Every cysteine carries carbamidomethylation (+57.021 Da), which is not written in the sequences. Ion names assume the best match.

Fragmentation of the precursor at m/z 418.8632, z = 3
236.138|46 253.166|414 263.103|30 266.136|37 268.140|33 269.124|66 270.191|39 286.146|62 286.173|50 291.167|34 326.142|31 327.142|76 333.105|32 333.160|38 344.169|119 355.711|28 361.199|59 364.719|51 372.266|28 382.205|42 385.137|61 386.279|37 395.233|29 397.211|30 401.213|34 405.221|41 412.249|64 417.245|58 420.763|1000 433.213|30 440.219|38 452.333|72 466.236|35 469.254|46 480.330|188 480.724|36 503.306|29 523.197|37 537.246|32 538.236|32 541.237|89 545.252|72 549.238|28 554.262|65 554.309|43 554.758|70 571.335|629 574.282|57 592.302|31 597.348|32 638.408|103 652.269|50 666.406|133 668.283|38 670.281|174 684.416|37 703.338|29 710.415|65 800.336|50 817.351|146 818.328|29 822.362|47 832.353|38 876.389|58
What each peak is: y3 (291.167), a3 (405.221), b3 (433.213), y9-H2O²⁺ (480.724), y10-H2O²⁺ (545.252), y10²⁺ (554.262), y6 (668.283), b7-NH3 (800.336), b7 (817.351), y8 (822.362)
Top hit: FERPGDDFSGK, probability 0.90
Modifications: none
Monoisotopic mass: 1253.5677 Da
Backbone bonds with an ion: 5 of 10
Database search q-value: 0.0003
Observed mass: 1253.568 Da
Order not shown by the fragments: E2-R3, P4-G5, S9-K11

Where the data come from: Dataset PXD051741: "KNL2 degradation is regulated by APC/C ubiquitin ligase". The sample comes from Arabidopsis thaliana. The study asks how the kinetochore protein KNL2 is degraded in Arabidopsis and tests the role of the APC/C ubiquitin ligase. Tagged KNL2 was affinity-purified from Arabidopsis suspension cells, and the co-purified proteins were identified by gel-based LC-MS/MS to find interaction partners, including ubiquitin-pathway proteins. Sample conditions: extract: IgG bead affinity purification, in-gel tryptic digest. Enzymatic digestion was performed using trypsin. The spectra were recorded on maXis.